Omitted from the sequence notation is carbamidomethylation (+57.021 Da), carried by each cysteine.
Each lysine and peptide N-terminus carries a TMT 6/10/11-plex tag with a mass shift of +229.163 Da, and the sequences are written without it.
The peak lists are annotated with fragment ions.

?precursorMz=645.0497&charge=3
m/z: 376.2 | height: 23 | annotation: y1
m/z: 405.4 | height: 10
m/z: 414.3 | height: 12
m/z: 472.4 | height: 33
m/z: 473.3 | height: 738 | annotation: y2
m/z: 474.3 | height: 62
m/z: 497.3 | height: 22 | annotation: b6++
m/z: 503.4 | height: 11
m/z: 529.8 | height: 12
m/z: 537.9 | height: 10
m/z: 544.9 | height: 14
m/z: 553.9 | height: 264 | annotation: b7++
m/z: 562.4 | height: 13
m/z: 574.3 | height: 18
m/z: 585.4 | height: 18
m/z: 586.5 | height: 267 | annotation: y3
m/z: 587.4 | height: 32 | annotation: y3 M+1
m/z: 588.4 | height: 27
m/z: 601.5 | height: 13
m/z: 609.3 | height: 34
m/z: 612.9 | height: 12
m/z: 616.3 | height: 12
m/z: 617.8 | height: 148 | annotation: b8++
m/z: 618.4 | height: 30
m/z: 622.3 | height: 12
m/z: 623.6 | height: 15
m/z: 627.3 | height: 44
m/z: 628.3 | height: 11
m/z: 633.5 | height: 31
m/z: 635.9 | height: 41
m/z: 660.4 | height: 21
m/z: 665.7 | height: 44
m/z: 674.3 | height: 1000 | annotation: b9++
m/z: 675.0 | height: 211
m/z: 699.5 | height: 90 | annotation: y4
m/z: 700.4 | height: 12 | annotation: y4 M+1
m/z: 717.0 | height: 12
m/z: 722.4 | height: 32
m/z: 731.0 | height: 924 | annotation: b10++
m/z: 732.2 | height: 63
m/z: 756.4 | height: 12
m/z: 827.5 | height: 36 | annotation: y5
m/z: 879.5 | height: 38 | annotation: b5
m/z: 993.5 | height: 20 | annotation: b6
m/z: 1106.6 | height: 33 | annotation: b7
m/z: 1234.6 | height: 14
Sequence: NM(ox)LQFNLQILPK
Estimated confidence: high, 99%
Molecular formula: C83[13C]8H151N19[15N]2O22S; Matched intensity: 80%; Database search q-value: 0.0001; From protein: Eukaryotic translation initiation factor 3 subunit D (EIF3D, O15371); Residues: 113-124; Protein's organism: Homo sapiens; Measured neutral mass: 1932.127 Da; Order not shown by the fragments: N1-F5

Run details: Material from Homo sapiens was analysed. The sample: fraction: 5. Cleavage enzyme: trypsin. Spectra were recorded on Orbitrap Fusion Lumos using CID fragmentation. Expect fragment mass errors of up to 0.5 m/z.